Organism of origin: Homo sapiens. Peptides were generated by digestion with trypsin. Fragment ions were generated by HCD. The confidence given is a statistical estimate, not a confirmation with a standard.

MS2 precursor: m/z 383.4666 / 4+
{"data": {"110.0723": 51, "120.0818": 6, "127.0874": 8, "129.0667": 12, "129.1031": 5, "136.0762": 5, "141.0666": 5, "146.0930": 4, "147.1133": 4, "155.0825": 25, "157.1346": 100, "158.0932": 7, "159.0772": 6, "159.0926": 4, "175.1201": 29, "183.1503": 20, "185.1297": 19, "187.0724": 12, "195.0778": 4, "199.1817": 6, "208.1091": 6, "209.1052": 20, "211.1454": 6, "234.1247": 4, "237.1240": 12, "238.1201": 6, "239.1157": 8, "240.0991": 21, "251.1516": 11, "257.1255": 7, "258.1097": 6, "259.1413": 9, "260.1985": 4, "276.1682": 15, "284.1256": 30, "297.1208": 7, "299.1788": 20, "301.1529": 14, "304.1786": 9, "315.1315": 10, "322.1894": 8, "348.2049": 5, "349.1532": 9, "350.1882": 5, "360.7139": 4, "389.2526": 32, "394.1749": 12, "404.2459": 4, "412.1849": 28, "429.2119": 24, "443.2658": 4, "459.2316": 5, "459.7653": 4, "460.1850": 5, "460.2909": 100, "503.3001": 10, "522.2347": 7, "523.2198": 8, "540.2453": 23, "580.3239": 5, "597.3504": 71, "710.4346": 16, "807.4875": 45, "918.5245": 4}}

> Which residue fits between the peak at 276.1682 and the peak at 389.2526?
The two peaks differ by 113.0844; this matches leucine or isoleucine (L/I), residue mass 113.0841.

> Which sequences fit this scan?
ALPGEQQPLHALTR
Certainty: very strong, 99%

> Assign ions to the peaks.
175.1201  y1
276.1682  y2
389.2526  y3
460.2909  y4
597.3504  y5
299.1788  y5(2+)
710.4346  y6
807.4875  y7
404.2459  y7(2+)
185.1297  b2
158.0932  y1-NH3
259.1413  y2-NH3
443.2658  y4-NH3
580.3239  y5-NH3
918.5245  y8-NH3
459.7653  y8-NH3(2+)
157.1346  a2
127.0874  int. PG-CO
155.0825  int. PG
159.0772  int. GE-CO
183.1503  int. LP-CO
187.0724  int. GE
209.1052  int. HA
211.1454  int. LP
240.0991  int. EQ-H2O
251.1516  int. LH
257.1255  int. QQ
258.1097  int. EQ
284.1256  int. PGE
297.1208  int. GEQ-H2O
315.1315  int. GEQ
322.1894  int. LHA
348.2049  int. PLH
412.1849  int. PGEQ
540.2453  int. PGEQQ
110.0723  Imm-H